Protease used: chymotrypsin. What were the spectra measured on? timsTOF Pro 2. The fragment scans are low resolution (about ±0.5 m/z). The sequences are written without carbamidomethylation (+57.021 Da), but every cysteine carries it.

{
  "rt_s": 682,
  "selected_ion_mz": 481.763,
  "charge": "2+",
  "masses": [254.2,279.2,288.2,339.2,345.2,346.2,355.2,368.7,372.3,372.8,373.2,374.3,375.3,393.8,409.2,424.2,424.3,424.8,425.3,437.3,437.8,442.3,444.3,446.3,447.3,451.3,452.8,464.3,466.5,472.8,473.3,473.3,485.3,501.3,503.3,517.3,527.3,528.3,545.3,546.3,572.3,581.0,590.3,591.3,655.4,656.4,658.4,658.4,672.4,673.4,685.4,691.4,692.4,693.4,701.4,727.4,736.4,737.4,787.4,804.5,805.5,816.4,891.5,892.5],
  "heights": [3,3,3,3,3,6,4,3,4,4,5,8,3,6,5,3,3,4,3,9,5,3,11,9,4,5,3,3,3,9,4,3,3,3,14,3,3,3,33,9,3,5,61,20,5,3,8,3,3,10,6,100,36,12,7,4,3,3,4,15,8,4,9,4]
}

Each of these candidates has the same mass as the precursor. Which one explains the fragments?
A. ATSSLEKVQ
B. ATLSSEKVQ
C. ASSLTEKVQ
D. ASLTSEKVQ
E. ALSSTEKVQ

The answer is D.

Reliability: 99%
Peaks accounted for: 691.4 is y6; 590.3 is y5; 692.4 is y6 13C; 591.3 is y5 13C; 804.5 is y7; 503.3 is y4; 673.4 is y6-H2O; 891.5 is y8; 472.8 is prec-H2O++; 437.3 is y8-H2O++; 446.3 is y8++; 805.5 is y7 13C; 374.3 is y3; 373.2 is b4; 787.4 is y7-NH3; 892.5 is y8 13C; 355.2 is b4-H2O; 816.4 is b8; 254.2 is b3-H2O; 442.3 is b5-H2O; 572.3 is y5-H2O; 485.3 is y4-H2O